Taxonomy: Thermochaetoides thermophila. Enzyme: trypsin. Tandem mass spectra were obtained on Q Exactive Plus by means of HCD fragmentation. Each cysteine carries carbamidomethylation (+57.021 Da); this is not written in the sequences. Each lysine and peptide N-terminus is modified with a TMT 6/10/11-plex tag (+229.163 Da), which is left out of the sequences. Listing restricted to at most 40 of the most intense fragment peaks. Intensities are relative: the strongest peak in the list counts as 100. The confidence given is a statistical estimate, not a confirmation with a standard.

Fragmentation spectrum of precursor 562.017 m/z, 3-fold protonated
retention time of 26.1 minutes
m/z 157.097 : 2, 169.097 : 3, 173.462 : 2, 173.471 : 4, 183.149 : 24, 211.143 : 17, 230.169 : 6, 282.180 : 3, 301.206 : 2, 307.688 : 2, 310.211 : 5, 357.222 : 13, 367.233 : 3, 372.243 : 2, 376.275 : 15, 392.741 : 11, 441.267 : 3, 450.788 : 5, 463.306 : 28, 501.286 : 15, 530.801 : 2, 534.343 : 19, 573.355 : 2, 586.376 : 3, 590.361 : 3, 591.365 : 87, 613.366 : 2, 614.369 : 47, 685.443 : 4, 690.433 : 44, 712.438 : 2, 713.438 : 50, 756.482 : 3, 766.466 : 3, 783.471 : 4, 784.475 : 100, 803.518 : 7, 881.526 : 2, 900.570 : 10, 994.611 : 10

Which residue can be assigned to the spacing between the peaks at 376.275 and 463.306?
Difference 87.031, in line with serine (S) (residue mass 87.032).

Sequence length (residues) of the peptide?
Number of residues: 13.

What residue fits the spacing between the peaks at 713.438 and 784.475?
The residue mass of alanine (A) is 71.037, which matches the gap of 71.037.

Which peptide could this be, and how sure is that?
AAELVAPIVGASK (high, 99%)

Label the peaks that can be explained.
157.097 (int. VG); 169.097 (int. AP); 183.149 (int. PI-CO); 211.143 (int. PI); 230.169 (whole tag); 282.180 (int. API); 301.206 (b1); 310.211 (int. PIV); 367.233 (int. PIVG); 372.243 (b2); 376.275 (y1); 450.788 (y7 2+); 463.306 (y2); 501.286 (b3); 534.343 (y3); 573.355 (y4-H2O); 586.376 (a4); 591.365 (y4); 614.369 (b4); 685.443 (a5); 690.433 (y5); 713.438 (b5); 756.482 (a6); 766.466 (b6-H2O); 784.475 (b6); 803.518 (y6); 881.526 (b7); 900.570 (y7); 994.611 (b8)